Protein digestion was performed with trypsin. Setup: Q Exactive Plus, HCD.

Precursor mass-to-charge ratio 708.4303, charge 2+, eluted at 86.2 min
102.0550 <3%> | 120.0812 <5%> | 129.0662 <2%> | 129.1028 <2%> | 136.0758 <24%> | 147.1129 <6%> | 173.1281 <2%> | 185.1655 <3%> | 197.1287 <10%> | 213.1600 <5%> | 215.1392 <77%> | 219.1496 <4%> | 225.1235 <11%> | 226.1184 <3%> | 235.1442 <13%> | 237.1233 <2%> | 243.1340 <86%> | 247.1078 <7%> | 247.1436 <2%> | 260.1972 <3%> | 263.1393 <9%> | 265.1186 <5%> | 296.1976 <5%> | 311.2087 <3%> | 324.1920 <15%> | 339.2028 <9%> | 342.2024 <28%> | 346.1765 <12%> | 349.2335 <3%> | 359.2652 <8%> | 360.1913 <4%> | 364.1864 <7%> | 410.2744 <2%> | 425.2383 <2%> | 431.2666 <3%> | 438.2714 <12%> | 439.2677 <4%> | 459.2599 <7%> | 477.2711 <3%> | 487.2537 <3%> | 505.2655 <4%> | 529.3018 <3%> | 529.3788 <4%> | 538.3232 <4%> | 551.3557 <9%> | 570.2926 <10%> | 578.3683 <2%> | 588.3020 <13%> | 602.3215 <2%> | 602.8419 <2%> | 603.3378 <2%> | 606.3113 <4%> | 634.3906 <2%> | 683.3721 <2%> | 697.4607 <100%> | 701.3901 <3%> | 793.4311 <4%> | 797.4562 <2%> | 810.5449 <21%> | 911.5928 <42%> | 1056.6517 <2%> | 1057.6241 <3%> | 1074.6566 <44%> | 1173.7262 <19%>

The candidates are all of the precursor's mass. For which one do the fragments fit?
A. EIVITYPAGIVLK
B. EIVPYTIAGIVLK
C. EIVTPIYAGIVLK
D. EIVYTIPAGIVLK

Result: D, EIVYTIPAGIVLK. Ion matches (b and y): 10 for A, 9 for B, 8 for C and 13 for D.

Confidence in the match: very high
Explained peaks: 147.1129 y1; 260.1972 y2; 359.2652 y3; 697.4607 y7; 349.2335 y7 2+; 810.5449 y8; 911.5928 y9; 1074.6566 y10; 1173.7262 y11; 243.1340 b2; 342.2024 b3; 505.2655 b4; 606.3113 b5; 129.1028 y1-H2O; 1056.6517 y10-H2O; 1057.6241 y10-NH3; 225.1235 b2-H2O; 324.1920 b3-H2O; 487.2537 b4-H2O; 588.3020 b5-H2O; 701.3901 b6-H2O; 102.0550 a1; 215.1392 a2; 477.2711 a4; 129.0662 internal AG; 185.1655 internal IV-CO; 213.1600 internal IV; 226.1184 internal PAG; 235.1442 internal VY-CO; 237.1233 internal YT-CO; 247.1078 internal YT-H2O; 263.1393 internal VY; 265.1186 internal YT; 339.2028 internal IPAG; 346.1765 internal VYT-H2O; 364.1864 internal VYT; 438.2714 internal PAGIV; 551.3557 internal PAGIVL; 136.0758 imm(Y)